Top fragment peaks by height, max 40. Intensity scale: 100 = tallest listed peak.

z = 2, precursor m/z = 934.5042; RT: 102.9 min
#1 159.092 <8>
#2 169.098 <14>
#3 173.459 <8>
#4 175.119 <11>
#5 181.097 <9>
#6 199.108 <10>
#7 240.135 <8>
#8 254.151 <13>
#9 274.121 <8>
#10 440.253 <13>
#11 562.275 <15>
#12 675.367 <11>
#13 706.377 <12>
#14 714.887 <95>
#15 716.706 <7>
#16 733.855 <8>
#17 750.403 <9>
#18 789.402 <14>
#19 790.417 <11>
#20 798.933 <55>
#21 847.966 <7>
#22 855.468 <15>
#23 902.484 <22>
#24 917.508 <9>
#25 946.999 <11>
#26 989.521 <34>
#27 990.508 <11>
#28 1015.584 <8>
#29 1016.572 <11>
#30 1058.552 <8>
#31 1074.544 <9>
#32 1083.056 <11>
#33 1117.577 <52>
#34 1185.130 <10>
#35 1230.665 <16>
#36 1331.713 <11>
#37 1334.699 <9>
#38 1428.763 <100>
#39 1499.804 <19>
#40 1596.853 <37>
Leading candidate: ASLPAPTIQSLNLSWNR - secure, 99%
Elemental formula: C83H134N24O25
Calculated mass: 1866.9952 Da
Mass error: -0.7 ppm
Explained intensity: 83%
Bond coverage: 13 of 16
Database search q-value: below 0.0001
Measured neutral mass: 1866.994 Da
Annotation:
m/z 159.09: Imm-W
m/z 169.10: internal-PA
m/z 175.12: y1+
m/z 181.10: internal-PT-H2O
m/z 199.11: internal-PT
m/z 254.15: b3-H2O+
m/z 274.12: internal-SW
m/z 440.25: b5+
m/z 562.28: y4+
m/z 675.37: y5+
m/z 706.38: y12-NH3++
m/z 714.89: y12++
m/z 750.40: y13++
m/z 789.40: y6+
m/z 790.42: y14-NH3++
m/z 798.93: y14++
m/z 855.47: y15++
m/z 902.48: y7+
m/z 989.52: y8+
m/z 990.51: y8+ M+1
m/z 1117.58: y9+
m/z 1230.67: y10+
m/z 1331.71: y11+
m/z 1428.76: y12+
m/z 1499.80: y13+
m/z 1596.85: y14+

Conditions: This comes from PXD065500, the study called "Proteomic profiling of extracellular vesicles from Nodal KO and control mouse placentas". The sample originates from Mus musculus. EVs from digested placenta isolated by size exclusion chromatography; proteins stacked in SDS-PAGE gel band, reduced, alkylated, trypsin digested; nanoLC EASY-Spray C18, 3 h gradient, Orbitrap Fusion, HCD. The sample: material: placental extracellular vesicles; time: embryonic day 10.5; extract: size exclusion chromatography EVs, gel band. Enzymatic digestion was performed using trypsin. Instrument: Orbitrap Fusion.